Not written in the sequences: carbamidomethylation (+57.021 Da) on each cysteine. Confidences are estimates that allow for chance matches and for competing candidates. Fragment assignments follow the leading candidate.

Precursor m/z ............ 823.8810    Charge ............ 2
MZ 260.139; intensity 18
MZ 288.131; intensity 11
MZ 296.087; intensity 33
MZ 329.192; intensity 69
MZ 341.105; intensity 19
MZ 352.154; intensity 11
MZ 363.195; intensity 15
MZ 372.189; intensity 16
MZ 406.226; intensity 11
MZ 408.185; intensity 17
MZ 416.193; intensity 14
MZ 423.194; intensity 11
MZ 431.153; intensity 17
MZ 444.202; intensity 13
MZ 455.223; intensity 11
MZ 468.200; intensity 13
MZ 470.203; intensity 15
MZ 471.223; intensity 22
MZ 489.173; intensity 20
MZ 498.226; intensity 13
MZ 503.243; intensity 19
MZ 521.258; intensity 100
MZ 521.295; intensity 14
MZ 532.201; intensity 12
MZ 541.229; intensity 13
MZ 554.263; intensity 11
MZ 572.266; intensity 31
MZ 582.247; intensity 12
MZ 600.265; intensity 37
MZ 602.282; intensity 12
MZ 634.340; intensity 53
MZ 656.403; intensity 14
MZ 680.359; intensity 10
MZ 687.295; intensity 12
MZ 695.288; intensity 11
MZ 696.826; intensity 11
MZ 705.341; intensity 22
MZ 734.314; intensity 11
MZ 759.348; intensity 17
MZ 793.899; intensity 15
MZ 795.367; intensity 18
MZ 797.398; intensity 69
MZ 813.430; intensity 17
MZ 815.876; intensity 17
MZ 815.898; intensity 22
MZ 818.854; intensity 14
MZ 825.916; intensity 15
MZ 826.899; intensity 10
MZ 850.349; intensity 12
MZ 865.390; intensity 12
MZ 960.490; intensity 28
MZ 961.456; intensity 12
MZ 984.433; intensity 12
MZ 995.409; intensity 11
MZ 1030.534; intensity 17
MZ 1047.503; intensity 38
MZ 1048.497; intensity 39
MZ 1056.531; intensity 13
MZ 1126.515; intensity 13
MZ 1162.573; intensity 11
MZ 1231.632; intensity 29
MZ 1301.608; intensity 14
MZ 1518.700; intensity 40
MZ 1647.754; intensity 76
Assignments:
- y4, 406.226
- y5 +D, 521.258
- y6 +L, 634.340
- y7 +Y, 797.398
- y9 +SY, 1047.503
- y14, 1518.700
- y15^2 +A, 795.367
- b7, 600.265
- b8 +S, 687.295
- b9 +Y, 850.349
- b11 +YL, 1126.515
- y5-18, 503.243
- b7-18, 582.247
- b10-18, 995.409
- a7, 572.266
Candidate peptides:
1) GAEN(deam)GGLSYYLDGTTK, probability 0.95
Monoisotopic mass: 1645.7471 Da
Bonds covered: 8 of 15
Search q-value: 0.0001
From protein: SusC/RagA family TonB-linked outer membrane protein (BKM63_19120, A0A1J7BN29)
Taxon: Flavobacterium johnsoniae

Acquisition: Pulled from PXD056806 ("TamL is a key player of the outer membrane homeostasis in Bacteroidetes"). The material is from Flavobacterium johnsoniae. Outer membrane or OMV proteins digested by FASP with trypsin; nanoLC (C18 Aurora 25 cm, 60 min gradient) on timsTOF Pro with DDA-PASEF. Experimental condition: medium: CYE medium. Proteins were proteolysed with trypsin. Run on timsTOF Pro.